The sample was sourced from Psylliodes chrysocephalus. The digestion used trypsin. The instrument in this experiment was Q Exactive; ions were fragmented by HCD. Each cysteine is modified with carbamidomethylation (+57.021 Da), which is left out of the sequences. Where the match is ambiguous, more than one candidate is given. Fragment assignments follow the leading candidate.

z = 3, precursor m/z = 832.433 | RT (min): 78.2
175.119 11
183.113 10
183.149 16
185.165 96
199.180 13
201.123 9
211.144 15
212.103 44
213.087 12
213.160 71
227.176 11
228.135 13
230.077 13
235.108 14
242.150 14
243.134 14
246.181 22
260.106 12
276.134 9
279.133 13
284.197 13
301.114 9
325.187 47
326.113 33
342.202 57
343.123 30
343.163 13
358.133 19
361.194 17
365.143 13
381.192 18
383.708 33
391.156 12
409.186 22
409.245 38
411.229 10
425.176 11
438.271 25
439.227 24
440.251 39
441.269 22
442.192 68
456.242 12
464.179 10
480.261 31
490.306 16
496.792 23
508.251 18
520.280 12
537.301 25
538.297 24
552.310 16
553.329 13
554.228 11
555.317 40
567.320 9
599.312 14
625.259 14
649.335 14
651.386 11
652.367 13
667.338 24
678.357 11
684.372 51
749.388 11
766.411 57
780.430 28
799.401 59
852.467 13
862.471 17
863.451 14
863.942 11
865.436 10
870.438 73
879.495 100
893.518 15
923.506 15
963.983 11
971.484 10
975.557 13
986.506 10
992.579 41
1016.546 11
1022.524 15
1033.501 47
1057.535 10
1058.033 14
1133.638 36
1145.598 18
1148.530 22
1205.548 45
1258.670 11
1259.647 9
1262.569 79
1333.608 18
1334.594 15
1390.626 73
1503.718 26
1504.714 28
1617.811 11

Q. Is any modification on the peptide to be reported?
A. Modifications to report: none.

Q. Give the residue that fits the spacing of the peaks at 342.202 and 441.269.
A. The interval measures 99.067 and matches valine (V), residue mass 99.068.

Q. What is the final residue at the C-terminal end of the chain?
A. Lysine (K)

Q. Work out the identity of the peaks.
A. 185.165 [a2+]; 199.180 [int. II-CO]; 212.103 [int. NP]; 213.160 [b2+]; 227.176 [int. II]; 228.135 [int. NI]; 230.077 [int. GGD]; 235.108 [int. YA]; 242.150 [int. LGA]; 243.134 [int. IE]; 246.181 [y2+]; 276.134 [int. FQ]; 284.197 [int. ILG]; 301.114 [int. AGGD]; 325.187 [int. PNI]; 342.202 [b3+]; 343.163 [int. EVN]; 409.245 [y3+]; 438.271 [int. PNII]; 439.227 [int. NPNI]; 441.269 [b4+]; 456.242 [int. IEVN]; 508.251 [y8-H2O++]; 520.280 [y4-NH3+]; 537.301 [y4+]; 554.228 [int. DFQY]; 555.317 [b5+]; 652.367 [b6+]; 684.372 [y5+]; 749.388 [b7-NH3+]; 766.411 [b7+]; 799.401 [y6+]; 862.471 [b8-NH3+]; 870.438 [y7+]; 879.495 [b8+]; 975.557 [b9-NH3+]; 992.579 [b9+]; 1033.501 [y8+]; 1148.530 [y9+]; 1205.548 [y10+]; 1262.569 [y11+]; 1333.608 [y12+]; 1390.626 [y13+]; 1503.718 [y14+]; 1504.714 [y14+ isotope]

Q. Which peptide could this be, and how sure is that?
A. VIEVNPNIILGAGGDYADFQYVK
Probability: 0.99